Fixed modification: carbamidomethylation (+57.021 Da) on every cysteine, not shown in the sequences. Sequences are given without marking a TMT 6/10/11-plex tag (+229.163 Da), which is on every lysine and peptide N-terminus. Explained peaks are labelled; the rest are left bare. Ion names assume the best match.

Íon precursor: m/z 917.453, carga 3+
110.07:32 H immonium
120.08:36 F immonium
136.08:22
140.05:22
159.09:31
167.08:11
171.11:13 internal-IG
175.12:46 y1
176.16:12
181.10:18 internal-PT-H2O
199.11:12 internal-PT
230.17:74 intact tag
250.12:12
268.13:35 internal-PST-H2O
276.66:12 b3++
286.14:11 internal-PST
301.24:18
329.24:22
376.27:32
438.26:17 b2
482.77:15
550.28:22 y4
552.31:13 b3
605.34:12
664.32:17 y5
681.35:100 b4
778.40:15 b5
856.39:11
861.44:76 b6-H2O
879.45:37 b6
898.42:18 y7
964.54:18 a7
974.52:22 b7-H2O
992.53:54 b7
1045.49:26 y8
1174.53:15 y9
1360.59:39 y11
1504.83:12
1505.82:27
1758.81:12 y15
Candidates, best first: {"AHNEPTIPSTIGEEFSFNPFMR": "99%"}
Formula: C121[13C]4H185N30[15N]O37S | Bonds covered: 13 of 21 | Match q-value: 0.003 | Neutral mass: 2749.337 Da | Residues the ladder does not order: A1-H2, P8-I11, G12-E13, S16-F17, P19-M21

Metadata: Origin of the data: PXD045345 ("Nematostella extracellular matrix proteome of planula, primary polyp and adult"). The specimen is from Nematostella vectensis. Experimental condition: material: decellularized mesoglea (extracellular matrix). Digest: trypsin. Recorded on Q Exactive.